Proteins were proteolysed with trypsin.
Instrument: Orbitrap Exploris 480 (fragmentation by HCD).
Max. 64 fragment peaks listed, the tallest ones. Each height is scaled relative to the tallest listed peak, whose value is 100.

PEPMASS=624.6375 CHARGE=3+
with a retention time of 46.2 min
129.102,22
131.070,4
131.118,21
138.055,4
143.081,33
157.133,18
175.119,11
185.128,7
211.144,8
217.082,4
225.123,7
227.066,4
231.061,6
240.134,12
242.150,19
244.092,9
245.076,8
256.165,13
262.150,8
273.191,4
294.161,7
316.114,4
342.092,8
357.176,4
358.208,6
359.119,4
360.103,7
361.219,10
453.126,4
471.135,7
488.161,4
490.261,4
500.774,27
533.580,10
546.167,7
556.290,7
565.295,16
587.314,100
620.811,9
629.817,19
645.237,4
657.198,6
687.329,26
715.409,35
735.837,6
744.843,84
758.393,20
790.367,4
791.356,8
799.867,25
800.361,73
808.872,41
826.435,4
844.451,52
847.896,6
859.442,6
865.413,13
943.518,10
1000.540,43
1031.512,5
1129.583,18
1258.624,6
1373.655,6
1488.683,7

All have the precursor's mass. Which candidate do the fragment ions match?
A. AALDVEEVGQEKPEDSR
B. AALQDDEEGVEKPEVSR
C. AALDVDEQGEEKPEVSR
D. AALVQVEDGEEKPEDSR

B, which is AALQDDEEGVEKPEVSR.

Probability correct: 99%
Annotation: 587.314: y5 | 744.843: y13^2 | 800.361: y14-NH3^2 | 844.451: y7 | 1000.540: y9 | 808.872: y14^2 | 715.409: y6 | 143.081: b2 | 500.774: y9^2 | 687.329: y12^2 | 799.867: y14-H2O^2 | 242.150: internal LQ | 629.817: y11^2 | 157.133: internal AL-CO | 1129.583: y10 | 565.295: y10^2 | 865.413: y15^2 | 256.165: b3 | 175.119: y1 | 943.518: y8 | 361.219: y3 | 620.811: y11-H2O^2 | 244.092: internal QD | 245.076: internal DE | 342.092: internal DDE-H2O | 262.150: y2 | 556.290: y10-H2O^2 | 1488.683: y13 | 360.103: internal DDE | 185.128: internal AL | 294.161: y5^2 | 231.061: internal DD | 1258.624: y11 | 358.208: y6^2 | 1373.655: y12 | 735.837: y13-H2O^2 | 359.119: internal QDD | 490.261: y4 | 488.161: internal QDDE | 826.435: y7-H2O | 316.114: internal EEG | 357.176: internal LQD | 217.082: internal DE-CO | 227.066: internal DE-H2O